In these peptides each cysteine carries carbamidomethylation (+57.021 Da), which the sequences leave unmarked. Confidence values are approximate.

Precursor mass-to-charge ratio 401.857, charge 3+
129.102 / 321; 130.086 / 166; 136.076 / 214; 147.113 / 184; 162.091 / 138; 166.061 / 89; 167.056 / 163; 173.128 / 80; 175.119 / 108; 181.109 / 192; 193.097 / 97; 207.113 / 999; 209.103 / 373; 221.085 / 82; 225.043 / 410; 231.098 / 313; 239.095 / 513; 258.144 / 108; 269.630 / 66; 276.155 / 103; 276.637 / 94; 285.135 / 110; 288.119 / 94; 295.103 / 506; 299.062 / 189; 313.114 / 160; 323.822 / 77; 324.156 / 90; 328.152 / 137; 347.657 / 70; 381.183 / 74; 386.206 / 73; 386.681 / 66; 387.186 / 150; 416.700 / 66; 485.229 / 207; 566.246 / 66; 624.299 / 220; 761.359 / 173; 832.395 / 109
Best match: SFHAHGYQEK (firm)
Modifications: none | Bond coverage: 6 of 9 | Protein's organism: Homo sapiens | Measured neutral mass: 1202.549 Da | Termini: one end was not made by the enzyme | Stretches of unproven order: S1-F2, G6-Q8
Fragment assignments: {"y1-18": 129.102, "y1-17": 130.086, "Imm-Y": 136.076, "y1": 147.113, "a2": 207.113, "y2-18": 258.144, "y2": 276.155, "y8^3": 323.822, "y8^3+i": 324.156, "y6^2": 381.183, "y3-18": 386.206, "y3-17": 387.186, "y7^2": 416.700, "y8^2": 485.229, "y5": 624.299, "y6": 761.359, "y7": 832.395}

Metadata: Biological source: Homo sapiens. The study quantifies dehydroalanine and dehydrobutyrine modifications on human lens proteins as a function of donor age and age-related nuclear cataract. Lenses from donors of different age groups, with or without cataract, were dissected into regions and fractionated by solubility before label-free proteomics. Sample details: material: lens fiber cells; extract: urea-insoluble fraction; lens region: inner nucleus. Protease for the digest: trypsin. How were the spectra acquired? On Q Exactive, using HCD.